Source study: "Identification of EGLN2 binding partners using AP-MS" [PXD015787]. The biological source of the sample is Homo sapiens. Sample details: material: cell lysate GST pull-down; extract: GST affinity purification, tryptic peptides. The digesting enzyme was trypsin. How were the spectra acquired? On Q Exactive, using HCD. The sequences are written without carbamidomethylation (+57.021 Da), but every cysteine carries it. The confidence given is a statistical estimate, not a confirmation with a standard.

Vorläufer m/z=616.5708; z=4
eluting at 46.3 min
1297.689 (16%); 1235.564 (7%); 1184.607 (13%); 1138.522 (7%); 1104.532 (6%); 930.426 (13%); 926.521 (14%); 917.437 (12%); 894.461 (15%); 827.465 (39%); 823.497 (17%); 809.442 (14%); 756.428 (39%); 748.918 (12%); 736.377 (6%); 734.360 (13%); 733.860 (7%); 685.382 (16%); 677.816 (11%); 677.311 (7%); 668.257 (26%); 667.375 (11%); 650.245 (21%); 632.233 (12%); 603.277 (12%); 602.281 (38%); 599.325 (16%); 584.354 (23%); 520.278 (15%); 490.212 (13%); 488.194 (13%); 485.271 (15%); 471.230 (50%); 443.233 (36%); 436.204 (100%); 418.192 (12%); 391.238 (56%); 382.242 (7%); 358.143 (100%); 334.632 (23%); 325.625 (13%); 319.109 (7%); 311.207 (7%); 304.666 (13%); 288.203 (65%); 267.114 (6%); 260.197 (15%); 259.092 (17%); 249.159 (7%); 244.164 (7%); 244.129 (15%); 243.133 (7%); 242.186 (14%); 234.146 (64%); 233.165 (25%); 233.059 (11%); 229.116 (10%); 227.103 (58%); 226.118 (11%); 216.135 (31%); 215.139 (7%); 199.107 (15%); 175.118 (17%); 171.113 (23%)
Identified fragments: nothing assigned
Putative IDs: unknown
Neutral mass: 2462.254 Da